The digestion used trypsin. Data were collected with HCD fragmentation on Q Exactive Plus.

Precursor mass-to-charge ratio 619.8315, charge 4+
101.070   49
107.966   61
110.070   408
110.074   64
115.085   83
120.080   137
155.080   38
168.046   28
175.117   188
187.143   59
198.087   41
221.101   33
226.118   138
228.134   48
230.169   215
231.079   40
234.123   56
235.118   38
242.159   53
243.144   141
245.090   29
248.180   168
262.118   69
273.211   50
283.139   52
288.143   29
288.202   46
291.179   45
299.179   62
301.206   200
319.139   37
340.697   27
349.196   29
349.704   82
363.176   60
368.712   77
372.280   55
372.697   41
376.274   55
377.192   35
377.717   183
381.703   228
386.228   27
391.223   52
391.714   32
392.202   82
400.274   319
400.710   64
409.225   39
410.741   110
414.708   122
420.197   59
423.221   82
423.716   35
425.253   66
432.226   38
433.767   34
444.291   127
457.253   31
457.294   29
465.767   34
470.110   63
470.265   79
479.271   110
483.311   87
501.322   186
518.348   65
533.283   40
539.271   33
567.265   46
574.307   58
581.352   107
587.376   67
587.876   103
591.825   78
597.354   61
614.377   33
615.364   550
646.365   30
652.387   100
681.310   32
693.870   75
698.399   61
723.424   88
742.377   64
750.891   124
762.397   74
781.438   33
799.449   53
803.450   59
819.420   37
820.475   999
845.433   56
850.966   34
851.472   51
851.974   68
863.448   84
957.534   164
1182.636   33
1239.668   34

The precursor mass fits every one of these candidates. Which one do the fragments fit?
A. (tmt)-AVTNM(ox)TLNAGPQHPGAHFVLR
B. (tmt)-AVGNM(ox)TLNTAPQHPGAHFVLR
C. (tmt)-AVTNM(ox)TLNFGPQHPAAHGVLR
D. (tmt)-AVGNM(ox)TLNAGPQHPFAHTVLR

Option C, (tmt)-AVTNM(ox)TLNFGPQHPAAHGVLR. The b and y ions that match come to 11 for A, 7 for B, 22 for C and 6 for D.

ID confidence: confident, 99%
Peak identities: 101.070: imm. Q; 110.070: imm. H; 120.080: imm. F; 155.080: internal GP; 175.117: y1; 226.118: internal PQ; 228.134: internal LN; 230.169: cleaved tag; 234.123: internal NF-CO; 235.118: internal HP; 262.118: internal NF; 273.211: a1; 283.139: internal GPQ; 288.202: y2; 291.179: y5^2; 301.206: b1; 319.139: internal NFG; 363.176: internal PQH; 372.280: a2; 377.192: internal HPAA; 400.274: b2; 410.741: y8^2; 420.197: internal GPQH; 432.226: internal LNFG; 444.291: y4; 479.271: y9^2; 483.311: b3-H2O; 501.322: b3; 533.283: internal PAAHGV; 581.352: y5; 591.825: y11^2; 597.354: b4-H2O; 615.364: b4; 652.387: y6; 693.870: y13^2; 698.399: b5-CH4SO; 723.424: y7; 742.377: y14-NH3^2; 750.891: y14^2; 762.397: b5; 799.449: b6-CH4SO; 803.450: y8-NH3; 820.475: y8; 845.433: b6-H2O; 863.448: b6; 957.534: y9; 1182.636: y11; 1239.668: y12